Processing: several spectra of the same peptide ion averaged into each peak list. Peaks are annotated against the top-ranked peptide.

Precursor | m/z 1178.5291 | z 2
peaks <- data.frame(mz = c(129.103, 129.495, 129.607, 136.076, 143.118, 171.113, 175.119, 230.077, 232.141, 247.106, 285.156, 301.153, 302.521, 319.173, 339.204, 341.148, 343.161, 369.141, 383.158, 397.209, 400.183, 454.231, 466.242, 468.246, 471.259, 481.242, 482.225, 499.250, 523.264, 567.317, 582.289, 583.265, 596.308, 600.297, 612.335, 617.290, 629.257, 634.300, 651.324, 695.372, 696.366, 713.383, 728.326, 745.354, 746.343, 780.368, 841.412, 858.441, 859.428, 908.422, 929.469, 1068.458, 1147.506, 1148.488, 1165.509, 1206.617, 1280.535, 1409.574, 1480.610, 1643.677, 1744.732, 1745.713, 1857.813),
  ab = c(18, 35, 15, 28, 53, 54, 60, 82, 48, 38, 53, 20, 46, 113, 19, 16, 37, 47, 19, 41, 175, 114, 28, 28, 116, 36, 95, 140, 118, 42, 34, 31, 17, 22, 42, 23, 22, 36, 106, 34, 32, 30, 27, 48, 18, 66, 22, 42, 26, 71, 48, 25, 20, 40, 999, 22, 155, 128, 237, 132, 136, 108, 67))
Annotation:
1165.509,y11
1480.610,y14
400.183,b4
1280.535,y12
499.250,b5
1744.732,y16
1643.677,y15
1409.574,y13
523.264,y5
471.259,a5
319.173,y3
1745.713,y16 13C
651.324,y6
482.225,b5-NH3
230.077,int ND
908.422,y9
1857.813,y17
780.368,y7
175.119,y1
171.113,b2
285.156,b3
143.118,a2
929.469,b9-H2O
232.141,y2
612.335,b6
858.441,b8-H2O
1148.488,y11-NH3
343.161,int LND
481.242,b5-H2O
634.300,y6-NH3
695.372,b7-H2O
713.383,b7
136.076,immonium Y
466.242,y4
859.428,b8-NH3
1068.458,y10
1147.506,y11-H2O
383.158,b4-NH3
ID: GLNDVLTYAEDPC(cam)GAEQGFSGR
Conf.: secure, 99%
Molecular formula: C99H150N28O37S; Monoisotopic mass: 2355.0437 Da; Matched intensity: 83%; Backbone bonds with an ion: 19 of 21; From protein: Glucarate dehydratase-related protein (gudX, Q46915); Protein positions: 250-271; Taxon: Escherichia coli

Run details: Sample from Escherichia coli. The spectra were recorded with HCD fragmentation.